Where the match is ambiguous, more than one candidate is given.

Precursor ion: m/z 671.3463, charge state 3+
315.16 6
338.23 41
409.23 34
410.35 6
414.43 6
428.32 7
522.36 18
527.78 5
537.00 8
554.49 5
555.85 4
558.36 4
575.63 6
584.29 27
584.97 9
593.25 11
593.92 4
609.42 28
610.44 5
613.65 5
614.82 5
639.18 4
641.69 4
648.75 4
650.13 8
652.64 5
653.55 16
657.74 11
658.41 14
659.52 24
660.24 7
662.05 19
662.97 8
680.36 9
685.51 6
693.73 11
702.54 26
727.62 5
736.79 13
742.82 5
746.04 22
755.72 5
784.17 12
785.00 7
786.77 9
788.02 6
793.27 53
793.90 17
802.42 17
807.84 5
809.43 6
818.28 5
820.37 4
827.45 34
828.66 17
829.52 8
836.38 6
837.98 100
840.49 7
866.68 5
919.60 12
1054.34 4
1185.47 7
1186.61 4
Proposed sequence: TNVINQNSNSLFASIAYR
Match probability: 0.99
Precursor error: +2.4 ppm
Share of listed intensity explained: 62%
Bonds covered: 9 of 17
Neutral mass: 2011.017 Da
Fragment annotation: b3 = 315.16, y2 = 338.23, y3 = 409.23, b4 = 428.32, y4 = 522.36, b10-18^2 = 527.78, b11-18^2 = 584.29, b11^2 = 593.25, y5 = 609.42, y5 13C = 610.44, y6 = 680.36, b13^2 = 702.54, b14-18^2 = 736.79, b14^2 = 746.04, y14^2 = 793.27, b15-18^2 or b15-17^2 = 793.90, b15^2 = 802.42, y7-18 = 809.43, y7 = 827.45, b16^2 = 837.98, y15-18^2 = 840.49, b17^2 = 919.60, b11 = 1185.47, b11 13C = 1186.61

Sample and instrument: Organisms in this study: Bathymodiolus thermophilus and Bathymodiolus azoricus. Experimental condition: material: gill tissue. The protease used was trypsin. Fragment masses are of low resolution, good to about 0.5 m/z.